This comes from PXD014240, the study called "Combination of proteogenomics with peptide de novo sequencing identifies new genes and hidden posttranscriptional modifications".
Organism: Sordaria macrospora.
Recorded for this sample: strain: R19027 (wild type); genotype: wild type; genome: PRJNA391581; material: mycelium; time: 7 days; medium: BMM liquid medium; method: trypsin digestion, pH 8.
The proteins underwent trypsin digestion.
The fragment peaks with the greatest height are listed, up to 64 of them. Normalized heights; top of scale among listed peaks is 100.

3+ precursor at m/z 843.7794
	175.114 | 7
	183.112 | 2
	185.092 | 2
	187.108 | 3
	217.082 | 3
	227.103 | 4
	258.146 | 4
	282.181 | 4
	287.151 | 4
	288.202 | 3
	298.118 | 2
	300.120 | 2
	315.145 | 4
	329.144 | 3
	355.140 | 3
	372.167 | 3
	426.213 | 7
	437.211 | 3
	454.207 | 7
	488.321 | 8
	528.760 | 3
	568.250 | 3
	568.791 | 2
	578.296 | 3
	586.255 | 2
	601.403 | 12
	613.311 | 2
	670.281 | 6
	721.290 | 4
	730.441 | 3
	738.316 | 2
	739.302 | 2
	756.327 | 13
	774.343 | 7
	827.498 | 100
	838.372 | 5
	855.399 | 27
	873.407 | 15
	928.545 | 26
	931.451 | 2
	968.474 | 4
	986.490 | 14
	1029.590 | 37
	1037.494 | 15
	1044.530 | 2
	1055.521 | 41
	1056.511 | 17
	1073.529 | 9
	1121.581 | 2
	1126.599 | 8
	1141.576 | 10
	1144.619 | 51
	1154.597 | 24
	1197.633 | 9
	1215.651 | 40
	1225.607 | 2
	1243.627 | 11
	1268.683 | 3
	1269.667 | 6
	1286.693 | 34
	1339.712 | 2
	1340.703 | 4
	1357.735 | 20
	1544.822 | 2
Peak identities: 288.20 is y2+, 488.32 is y4+, 601.40 is y5+, 730.44 is y6+, 827.50 is y7+, 928.55 is y8+, 1029.59 is y9+, 1144.62 is y10+, 1215.65 is y11+, 1286.69 is y12+, 1357.74 is y13+, 315.15 is b2+, 372.17 is b3+, 586.26 is b5+, 774.34 is b7+, 873.41 is b8+, 986.49 is b9+, 1073.53 is b10+, 1243.63 is b12+, 1126.60 is y10-H2O+, 1197.63 is y11-H2O+, 1268.68 is y12-H2O+, 1269.67 is y12-NH3+, 1339.71 is y13-H2O+, 1340.70 is y13-NH3+, 298.12 is b2-NH3+, 355.14 is b3-NH3+, 454.21 is b4-NH3+, 568.25 is b5-H2O+, 670.28 is b6-NH3+, 756.33 is b7-H2O+, 855.40 is b8-H2O+, 968.47 is b9-H2O+, 1055.52 is b10-H2O+, 1056.51 is b10-NH3+, 1154.60 is b11-H2O+, 1225.61 is b12-H2O+, 287.15 is a2+, 187.11 is int(SV), 217.08 is int(DT), 227.10 is int(PE), 258.15 is int(SVA), 329.14 is int(AAAD)
Candidate: QWGVDTSVLSVAAADTTPELSILR - 99%
Intensity explained: 88%
Backbone bonds with an ion: 18 of 23
From protein: glucokinase (SMACR_01265, A0A8S8ZXR2)
Protein's organism: Sordaria macrospora
Stretches of unproven order: Q1-W2, V4-D5, T6-S7, S21-I22, L23-R24